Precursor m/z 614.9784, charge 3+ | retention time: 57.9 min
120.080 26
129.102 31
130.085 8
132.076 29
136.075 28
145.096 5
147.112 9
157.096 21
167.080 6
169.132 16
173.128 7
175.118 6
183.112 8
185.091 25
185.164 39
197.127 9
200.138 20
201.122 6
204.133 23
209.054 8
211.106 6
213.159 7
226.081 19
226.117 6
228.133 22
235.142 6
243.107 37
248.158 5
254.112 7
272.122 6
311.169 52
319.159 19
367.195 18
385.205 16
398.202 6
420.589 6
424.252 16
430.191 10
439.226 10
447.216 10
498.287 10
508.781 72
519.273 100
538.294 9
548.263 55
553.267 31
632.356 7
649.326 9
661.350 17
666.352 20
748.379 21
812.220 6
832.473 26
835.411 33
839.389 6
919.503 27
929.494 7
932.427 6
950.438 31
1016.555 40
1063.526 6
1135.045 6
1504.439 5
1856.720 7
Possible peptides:
  NQPVNINLDSSITQDGK 99%
PTMs: none; Chemical formula: C76H127N23O30; Theoretical neutral mass: 1841.9119 Da; Intensity explained: 41%; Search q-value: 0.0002; Taxon: Saccharomyces cerevisiae; Neutral mass: 1841.913 Da; Residues whose order the peaks leave open: N1-Q2, P3-V4
Identified fragments: y1-18 = 129.102 | y1-17 = 130.085 | y1 = 147.112 | y2 = 204.133 | b2-17 = 226.081 | b2 = 243.107 | internal PVN = 311.169 | y3 = 319.159 | internal PVNI = 424.252 | y4-17 = 430.191 | b4 = 439.226 | y4 = 447.216 | internal PVNIN = 538.294 | y5 = 548.263 | b5 = 553.267 | b6-17 = 649.326 | y6 = 661.350 | b6 = 666.352 | y7 = 748.379 | y8 = 835.411 | y9-18 = 932.427 | y9 = 950.438 | y10 = 1063.526

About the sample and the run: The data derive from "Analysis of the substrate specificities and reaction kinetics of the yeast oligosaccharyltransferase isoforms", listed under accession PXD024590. The specimen is from Saccharomyces cerevisiae. Sample conditions: strain: BY4742 derivative; material: purified oligosaccharyltransferase complex; genotype: OST3 complex only (ost6 deletion, OST3 overexpression, OST4-1D4 tag); extract: tryptic peptides, EndoH deglycosylated. Digested with trypsin. Note that the data were acquired on Q Exactive with HCD fragmentation.